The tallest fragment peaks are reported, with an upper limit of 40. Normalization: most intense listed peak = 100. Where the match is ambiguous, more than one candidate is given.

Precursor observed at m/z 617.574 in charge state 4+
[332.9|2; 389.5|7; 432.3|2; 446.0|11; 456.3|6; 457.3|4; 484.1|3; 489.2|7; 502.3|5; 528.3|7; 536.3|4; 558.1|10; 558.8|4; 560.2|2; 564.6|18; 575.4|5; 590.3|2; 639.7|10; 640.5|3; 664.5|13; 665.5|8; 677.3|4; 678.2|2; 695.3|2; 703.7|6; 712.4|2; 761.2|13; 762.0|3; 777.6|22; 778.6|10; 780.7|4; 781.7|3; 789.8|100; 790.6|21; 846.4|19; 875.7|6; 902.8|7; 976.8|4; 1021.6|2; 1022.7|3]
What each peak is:
558.1,y9 2+
639.7,y10 2+
761.2,y12 2+
789.8,y13 2+
846.4,y14 2+
564.6,y14 3+
536.3,b4
664.5,b5
777.6,b6
446.0,b7 2+
677.3,b11 2+
665.5,b5 isotope
778.6,b6 isotope
Peptide: [+57.0215]-HIEVQILGDQYGNILHLYER
How sure: 0.15
Lower-ranked matches: H[+57.0215]IEVQILGDQYGNILHLYER - 0.15; HIE[+57.0215]VQILGDQYGNILHLYER - 0.10

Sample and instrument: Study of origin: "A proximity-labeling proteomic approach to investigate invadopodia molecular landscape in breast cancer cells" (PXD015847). Taxon: Homo sapiens. Proteins were proteolysed with trypsin. The measurements were made on LTQ Orbitrap Velos. Fragments were measured at unit resolution, so match them within 0.5 m/z.